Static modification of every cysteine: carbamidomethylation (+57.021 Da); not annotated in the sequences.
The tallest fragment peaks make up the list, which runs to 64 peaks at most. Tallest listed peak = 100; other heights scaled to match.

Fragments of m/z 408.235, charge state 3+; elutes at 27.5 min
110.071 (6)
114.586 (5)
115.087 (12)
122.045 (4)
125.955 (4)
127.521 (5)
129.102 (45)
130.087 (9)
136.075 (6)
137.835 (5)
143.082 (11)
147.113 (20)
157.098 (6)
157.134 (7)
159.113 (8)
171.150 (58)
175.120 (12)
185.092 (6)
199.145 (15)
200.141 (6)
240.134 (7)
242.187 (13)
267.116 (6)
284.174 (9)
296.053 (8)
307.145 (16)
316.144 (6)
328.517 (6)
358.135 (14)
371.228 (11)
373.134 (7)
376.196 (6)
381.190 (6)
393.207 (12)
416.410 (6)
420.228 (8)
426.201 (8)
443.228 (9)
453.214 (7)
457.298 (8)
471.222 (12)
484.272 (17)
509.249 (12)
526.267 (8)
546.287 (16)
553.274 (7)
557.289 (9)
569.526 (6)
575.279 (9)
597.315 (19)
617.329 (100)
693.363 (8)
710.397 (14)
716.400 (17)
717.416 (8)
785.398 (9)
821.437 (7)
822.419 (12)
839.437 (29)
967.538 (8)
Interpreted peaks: 147.113 (y_1) | 284.174 (y_2) | 526.267 (y_4) | 597.315 (y_5) | 710.397 (y_6) | 839.437 (y_7) | 420.228 (y_7^2) | 967.538 (y_8) | 484.272 (y_8^2) | 143.082 (b_2) | 129.102 (y_1-18) | 130.087 (y_1-17) | 381.190 (y_3-17) | 509.249 (y_4-17) | 693.363 (y_6-17) | 821.437 (y_7-18) | 822.419 (y_7-17) | 115.087 (a_2) | 371.228 (int LKE) | 110.071 (Imm-H)
Potential peptides:
  AALKELAQNHK | 99%
Modifications: none; Elemental formula: C53H91N17O16; Explained intensity: 37%; Bonds covered: 8 of 10; Protein: Fatty-acid and retinol-binding protein 2 (far-2, P34383); Taxon: Caenorhabditis elegans; Precursor neutral mass: 1221.683 Da; Order not fixed by the main ion series: Q8-N9

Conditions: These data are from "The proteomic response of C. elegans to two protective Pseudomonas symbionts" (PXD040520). Species sampled: Caenorhabditis elegans. Sample conditions: material: whole body; genotype: wild type; treatment: Escherichia coli OP50 (control); time: 12 h post L4 (young adult); medium: peptone-free medium plates. The enzyme used for digestion was trypsin. Acquisition details: instrument Orbitrap Fusion Lumos, fragmentation HCD.